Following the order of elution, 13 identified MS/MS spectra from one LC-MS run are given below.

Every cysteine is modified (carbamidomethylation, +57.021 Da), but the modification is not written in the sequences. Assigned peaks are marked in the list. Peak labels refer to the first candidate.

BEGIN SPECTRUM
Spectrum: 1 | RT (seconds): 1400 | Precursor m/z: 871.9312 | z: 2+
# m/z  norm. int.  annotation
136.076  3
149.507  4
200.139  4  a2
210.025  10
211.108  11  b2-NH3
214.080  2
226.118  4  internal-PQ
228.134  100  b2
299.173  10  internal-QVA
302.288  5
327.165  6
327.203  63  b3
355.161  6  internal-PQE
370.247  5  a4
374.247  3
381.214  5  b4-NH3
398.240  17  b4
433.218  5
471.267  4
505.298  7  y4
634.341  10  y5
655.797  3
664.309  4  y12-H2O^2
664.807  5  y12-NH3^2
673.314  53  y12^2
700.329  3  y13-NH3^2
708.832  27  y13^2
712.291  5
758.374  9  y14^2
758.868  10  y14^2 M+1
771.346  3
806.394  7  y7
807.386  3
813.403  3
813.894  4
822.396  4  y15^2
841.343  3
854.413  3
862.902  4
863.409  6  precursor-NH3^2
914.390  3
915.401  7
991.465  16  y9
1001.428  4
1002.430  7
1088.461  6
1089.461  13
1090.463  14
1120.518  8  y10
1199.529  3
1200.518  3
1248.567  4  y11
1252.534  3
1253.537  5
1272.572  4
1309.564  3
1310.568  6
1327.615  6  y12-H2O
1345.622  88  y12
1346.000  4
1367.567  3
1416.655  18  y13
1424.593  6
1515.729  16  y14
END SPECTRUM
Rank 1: VQVAPQEGQGDESK(me)EK (confidence 0.90) / VQVAPQEGQGDESKEK(me) (confidence 0.10)
These differ only in where the modification sits.
Elemental formula: C72H119N21O29 | Error: -0.2 ppm | Explained intensity: 76% | Backbone bonds with an ion: 10 of 15 | Organism: Ectocarpus siliculosus

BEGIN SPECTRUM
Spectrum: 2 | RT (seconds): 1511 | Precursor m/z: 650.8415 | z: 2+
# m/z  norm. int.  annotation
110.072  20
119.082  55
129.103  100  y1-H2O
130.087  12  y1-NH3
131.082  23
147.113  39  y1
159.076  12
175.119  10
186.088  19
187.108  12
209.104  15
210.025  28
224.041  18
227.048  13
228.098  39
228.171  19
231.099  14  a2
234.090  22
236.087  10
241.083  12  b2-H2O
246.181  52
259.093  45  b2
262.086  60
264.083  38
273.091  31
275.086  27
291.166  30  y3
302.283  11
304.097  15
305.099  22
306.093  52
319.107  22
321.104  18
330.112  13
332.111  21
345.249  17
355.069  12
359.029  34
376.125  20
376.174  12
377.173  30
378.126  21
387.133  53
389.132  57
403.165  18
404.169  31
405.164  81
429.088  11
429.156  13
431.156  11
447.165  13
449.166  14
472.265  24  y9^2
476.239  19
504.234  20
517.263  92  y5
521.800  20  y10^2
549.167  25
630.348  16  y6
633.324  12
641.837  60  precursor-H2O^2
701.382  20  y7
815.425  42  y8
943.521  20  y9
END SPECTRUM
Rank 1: EEVKNALPEGSK (confidence 0.99)
Elemental formula: C55H93N15O21 | Error: +1.1 ppm | Explained intensity: 31% | Backbone bonds with an ion: 8 of 11 | Organism: Ectocarpus siliculosus

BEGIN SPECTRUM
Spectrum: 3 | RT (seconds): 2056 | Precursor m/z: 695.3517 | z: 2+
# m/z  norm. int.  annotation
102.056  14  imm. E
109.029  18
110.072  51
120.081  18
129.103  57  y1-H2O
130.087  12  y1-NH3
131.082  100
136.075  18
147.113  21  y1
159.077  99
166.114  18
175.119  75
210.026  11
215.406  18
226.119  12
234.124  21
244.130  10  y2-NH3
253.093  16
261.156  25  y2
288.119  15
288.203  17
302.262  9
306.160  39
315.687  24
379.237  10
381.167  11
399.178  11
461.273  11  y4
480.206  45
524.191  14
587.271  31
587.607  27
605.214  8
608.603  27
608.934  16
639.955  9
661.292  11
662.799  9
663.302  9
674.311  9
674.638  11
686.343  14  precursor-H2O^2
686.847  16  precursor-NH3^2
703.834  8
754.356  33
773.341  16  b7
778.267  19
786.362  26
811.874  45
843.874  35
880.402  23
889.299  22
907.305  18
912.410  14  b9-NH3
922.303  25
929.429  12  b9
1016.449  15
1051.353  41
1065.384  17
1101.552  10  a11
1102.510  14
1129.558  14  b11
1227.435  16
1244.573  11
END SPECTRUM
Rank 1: SDRLGEDGVSLNK (confidence 0.90)
Elemental formula: C56H96N18O23 | Error: -0.5 ppm | Explained intensity: 17% | Backbone bonds with an ion: 4 of 12 | Organism: Ectocarpus siliculosus

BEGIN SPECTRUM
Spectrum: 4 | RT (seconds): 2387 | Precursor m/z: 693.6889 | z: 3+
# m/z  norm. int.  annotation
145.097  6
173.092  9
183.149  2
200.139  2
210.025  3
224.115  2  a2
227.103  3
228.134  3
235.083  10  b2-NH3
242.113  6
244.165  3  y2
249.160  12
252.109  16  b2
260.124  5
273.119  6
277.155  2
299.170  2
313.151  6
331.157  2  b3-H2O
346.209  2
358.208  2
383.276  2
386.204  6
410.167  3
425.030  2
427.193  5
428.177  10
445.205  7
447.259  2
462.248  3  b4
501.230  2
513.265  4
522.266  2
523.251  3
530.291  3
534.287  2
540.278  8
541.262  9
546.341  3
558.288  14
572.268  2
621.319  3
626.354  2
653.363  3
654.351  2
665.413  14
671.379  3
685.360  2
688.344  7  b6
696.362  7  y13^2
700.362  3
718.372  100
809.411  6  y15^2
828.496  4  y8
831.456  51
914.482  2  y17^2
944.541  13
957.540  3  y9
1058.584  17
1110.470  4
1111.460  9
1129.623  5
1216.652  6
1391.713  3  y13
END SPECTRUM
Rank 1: NHPLPEPSSYEANLKASPK (confidence 0.90)
Elemental formula: C92H143N25O30 | Error: +0.8 ppm | Explained intensity: 14% | Backbone bonds with an ion: 6 of 18 | Organism: Ectocarpus siliculosus

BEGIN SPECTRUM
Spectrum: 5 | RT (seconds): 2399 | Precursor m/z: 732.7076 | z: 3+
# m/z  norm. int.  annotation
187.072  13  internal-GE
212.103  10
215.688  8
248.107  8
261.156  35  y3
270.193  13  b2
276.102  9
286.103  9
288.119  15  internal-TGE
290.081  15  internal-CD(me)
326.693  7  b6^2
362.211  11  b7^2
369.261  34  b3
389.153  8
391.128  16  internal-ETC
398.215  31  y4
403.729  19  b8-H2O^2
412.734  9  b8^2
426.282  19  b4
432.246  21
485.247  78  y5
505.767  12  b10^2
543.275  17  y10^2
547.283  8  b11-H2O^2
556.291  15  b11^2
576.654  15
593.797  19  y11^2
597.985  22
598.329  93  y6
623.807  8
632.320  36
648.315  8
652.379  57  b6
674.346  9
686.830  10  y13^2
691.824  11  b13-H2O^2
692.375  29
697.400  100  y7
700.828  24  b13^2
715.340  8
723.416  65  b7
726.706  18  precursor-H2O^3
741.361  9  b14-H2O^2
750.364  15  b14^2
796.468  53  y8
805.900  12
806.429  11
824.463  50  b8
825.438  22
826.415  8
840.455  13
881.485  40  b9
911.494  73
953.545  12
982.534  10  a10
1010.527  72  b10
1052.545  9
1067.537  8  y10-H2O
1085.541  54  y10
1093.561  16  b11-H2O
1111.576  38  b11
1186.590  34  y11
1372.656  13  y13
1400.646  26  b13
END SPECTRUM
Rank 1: RIVGPEATGETCD(me)VVISHGGK (confidence 0.99)
Elemental formula: C92H154N28O32S | Error: +0.2 ppm | Explained intensity: 77% | Backbone bonds with an ion: 15 of 20 | Organism: Ectocarpus siliculosus

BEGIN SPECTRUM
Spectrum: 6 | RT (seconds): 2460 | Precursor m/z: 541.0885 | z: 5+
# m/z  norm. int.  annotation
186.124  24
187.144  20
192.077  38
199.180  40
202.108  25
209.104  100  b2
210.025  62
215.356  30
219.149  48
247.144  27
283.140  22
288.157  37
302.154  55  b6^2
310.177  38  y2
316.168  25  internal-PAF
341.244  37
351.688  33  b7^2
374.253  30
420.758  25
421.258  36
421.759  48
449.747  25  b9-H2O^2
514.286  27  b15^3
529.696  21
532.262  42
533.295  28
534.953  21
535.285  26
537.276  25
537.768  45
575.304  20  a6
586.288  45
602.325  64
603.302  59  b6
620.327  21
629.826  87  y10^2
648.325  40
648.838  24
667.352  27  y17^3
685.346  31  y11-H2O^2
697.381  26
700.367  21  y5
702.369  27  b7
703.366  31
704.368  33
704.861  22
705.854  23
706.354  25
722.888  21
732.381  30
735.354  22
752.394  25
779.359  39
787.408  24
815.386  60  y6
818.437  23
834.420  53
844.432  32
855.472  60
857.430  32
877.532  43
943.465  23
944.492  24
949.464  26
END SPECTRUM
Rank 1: AHGVTHVLTVNGKEPAFKDDFKYK (confidence 0.90)
Elemental formula: C124H189N33O35 | Error: +1.4 ppm | Explained intensity: 29% | Backbone bonds with an ion: 8 of 23 | Organism: Ectocarpus siliculosus

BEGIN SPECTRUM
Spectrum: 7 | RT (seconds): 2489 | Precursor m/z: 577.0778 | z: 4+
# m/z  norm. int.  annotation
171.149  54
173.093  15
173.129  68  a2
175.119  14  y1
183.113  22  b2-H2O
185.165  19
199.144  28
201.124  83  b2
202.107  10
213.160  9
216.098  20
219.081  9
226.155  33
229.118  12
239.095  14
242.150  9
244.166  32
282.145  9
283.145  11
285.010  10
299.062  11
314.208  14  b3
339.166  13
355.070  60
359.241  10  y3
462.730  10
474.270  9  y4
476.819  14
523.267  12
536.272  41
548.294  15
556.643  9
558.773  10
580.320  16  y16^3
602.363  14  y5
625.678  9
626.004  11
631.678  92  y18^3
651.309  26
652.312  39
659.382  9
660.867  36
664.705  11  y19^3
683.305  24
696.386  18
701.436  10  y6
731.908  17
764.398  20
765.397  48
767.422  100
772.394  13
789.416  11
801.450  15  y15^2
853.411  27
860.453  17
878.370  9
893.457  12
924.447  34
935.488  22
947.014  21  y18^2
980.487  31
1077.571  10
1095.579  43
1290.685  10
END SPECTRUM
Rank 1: TVIVPGHGQHLTGLGHVKDLAR (confidence 0.90)
Elemental formula: C102H169N33O28 | Error: +0.3 ppm | Explained intensity: 27% | Backbone bonds with an ion: 10 of 21 | Organism: Ectocarpus siliculosus
Apparently also in the isolation window: EVAGLM(ox)PYEK [z=2] - b2 229.12, y4 536.27, y5 683.31, y7 853.41, y8 924.45

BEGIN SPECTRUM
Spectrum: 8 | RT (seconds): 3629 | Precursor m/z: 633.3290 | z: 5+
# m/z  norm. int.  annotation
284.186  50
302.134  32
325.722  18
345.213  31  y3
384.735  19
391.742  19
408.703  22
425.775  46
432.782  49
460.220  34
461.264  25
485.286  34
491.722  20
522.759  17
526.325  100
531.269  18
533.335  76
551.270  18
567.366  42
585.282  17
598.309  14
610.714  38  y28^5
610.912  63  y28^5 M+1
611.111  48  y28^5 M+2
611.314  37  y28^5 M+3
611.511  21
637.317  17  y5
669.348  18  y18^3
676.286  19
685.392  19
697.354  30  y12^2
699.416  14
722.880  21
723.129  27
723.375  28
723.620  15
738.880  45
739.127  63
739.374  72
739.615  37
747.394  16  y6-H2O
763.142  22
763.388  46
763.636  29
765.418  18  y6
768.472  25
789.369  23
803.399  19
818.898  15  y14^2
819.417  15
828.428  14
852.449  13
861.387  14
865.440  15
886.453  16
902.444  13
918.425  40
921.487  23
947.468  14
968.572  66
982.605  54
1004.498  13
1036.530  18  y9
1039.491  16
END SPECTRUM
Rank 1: IPPQAHLGDLDGLAKNEPM(ox)IDGVKYEPTK (confidence 0.90)
Elemental formula: C140H224N36O45S | Error: +0.6 ppm | Explained intensity: 18% | Backbone bonds with an ion: 8 of 28 | Organism: Ectocarpus siliculosus

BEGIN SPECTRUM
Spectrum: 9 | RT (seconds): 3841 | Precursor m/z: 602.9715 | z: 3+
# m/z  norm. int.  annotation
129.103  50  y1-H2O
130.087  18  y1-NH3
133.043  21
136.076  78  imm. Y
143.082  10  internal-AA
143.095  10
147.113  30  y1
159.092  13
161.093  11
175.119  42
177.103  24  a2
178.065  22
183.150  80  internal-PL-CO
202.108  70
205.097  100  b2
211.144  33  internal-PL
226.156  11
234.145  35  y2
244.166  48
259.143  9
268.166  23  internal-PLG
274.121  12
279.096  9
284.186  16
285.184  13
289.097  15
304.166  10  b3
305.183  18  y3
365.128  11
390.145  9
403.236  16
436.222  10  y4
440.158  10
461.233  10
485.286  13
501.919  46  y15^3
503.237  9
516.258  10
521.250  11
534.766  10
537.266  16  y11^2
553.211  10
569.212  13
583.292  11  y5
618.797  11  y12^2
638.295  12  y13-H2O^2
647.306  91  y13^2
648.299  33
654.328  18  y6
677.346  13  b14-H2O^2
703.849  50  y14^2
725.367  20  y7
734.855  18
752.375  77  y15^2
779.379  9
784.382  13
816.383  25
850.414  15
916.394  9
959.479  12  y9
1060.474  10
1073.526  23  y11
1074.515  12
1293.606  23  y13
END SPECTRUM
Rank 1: FGVPLGYGGPHAAFMASK (confidence 0.99)
Elemental formula: C85H123N21O21S | Error: +0.2 ppm | Explained intensity: 61% | Backbone bonds with an ion: 14 of 17 | Organism: Ectocarpus siliculosus

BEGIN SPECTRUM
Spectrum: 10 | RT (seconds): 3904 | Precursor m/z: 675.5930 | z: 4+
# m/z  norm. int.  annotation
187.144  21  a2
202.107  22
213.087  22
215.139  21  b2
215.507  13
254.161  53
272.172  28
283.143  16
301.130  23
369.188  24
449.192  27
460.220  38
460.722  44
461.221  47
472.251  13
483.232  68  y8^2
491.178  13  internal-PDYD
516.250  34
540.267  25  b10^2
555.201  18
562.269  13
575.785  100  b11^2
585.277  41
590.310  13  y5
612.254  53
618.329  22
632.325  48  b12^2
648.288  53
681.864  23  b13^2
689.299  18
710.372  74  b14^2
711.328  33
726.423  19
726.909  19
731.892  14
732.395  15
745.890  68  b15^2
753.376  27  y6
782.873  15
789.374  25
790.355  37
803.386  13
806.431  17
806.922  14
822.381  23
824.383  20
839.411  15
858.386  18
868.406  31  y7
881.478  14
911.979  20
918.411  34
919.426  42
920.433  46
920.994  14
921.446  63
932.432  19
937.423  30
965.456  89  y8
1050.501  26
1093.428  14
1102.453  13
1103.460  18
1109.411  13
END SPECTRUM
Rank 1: TIVAYHEAGHAIVGALMPDYDTVQK (confidence 0.90)
Elemental formula: C121H187N31O37S | Error: +0.2 ppm | Explained intensity: 33% | Backbone bonds with an ion: 11 of 24 | Organism: Ectocarpus siliculosus

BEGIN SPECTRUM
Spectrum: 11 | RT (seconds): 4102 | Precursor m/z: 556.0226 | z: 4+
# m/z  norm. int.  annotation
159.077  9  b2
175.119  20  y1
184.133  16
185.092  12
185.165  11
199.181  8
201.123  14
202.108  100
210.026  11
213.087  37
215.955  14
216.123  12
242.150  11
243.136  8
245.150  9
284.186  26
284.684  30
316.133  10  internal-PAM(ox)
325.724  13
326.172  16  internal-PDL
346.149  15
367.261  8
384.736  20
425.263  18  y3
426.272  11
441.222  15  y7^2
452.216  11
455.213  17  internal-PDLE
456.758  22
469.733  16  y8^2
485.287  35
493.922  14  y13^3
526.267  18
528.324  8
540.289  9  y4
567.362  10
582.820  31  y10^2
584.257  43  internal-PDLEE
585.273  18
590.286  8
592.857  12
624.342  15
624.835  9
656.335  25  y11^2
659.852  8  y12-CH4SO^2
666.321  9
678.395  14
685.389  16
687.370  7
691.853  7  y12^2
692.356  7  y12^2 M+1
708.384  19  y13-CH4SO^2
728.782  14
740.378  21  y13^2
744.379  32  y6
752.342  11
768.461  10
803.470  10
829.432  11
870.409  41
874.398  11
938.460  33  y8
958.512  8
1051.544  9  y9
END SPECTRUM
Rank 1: SAPDLEEPAM(ox)LIGHGFDIHR (confidence 0.99)
Elemental formula: C97H149N27O31S | Error: -0.9 ppm | Explained intensity: 35% | Backbone bonds with an ion: 12 of 19 | Organism: Ectocarpus siliculosus

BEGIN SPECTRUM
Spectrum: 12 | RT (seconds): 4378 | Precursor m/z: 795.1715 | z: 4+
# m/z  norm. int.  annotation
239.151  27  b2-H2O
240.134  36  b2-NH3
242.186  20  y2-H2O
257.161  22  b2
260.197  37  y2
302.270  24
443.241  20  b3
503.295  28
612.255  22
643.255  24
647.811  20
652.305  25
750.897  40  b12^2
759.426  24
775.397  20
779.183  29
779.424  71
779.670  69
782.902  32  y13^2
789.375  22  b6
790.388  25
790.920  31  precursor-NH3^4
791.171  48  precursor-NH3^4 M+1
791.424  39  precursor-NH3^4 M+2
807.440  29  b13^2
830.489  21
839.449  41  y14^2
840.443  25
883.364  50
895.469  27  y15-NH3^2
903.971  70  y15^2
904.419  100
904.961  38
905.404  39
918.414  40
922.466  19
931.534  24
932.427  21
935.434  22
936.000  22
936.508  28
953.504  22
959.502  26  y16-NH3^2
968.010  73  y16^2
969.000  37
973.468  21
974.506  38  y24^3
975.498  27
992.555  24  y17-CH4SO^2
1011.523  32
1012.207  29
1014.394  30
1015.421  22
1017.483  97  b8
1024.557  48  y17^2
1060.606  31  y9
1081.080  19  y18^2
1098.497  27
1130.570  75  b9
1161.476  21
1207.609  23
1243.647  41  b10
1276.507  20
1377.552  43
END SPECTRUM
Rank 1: KQWSQMDIIIKEITQQM(ox)ETTKQNVLK (confidence 0.90)
Elemental formula: C138H233N37O44S2 | Error: -0.1 ppm | Explained intensity: 46% | Backbone bonds with an ion: 11 of 25 | Organism: Ectocarpus siliculosus

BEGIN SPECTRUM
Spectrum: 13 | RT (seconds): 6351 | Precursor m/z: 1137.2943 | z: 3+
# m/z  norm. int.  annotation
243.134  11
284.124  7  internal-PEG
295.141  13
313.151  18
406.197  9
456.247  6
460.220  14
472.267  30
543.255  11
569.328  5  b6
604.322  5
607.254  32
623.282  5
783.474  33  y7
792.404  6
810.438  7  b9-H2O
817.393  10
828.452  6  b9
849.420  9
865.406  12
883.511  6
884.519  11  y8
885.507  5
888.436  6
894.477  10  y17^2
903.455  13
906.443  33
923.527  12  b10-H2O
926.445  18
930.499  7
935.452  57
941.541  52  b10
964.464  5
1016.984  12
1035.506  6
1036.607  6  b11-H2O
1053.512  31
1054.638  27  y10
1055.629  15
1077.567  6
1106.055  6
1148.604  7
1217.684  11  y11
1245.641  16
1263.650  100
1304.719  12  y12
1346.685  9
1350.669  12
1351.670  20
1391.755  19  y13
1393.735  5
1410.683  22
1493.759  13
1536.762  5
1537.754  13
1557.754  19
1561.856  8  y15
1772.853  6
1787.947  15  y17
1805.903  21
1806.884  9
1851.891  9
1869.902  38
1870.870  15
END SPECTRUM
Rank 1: LIDAGVTGTILLGNIGNPEGLSSYIGTPLGEIVR (confidence 0.90)
Elemental formula: C152H253N39O49 | Error: +3.1 ppm | Explained intensity: 24% | Backbone bonds with an ion: 11 of 33 | Organism: Ectocarpus siliculosus

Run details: Sample: Ectocarpus siliculosus. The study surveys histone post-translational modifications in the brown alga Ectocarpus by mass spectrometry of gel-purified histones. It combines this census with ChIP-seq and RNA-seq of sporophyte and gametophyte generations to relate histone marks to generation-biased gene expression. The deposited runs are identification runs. Recorded for this sample: strain: Ec32; material: histones from isolated nuclei; extract: acid-extracted histones, SDS-PAGE gel band, protease digest. Enzyme: trypsin. Instrument and fragmentation method: Q Exactive HF-X, HCD.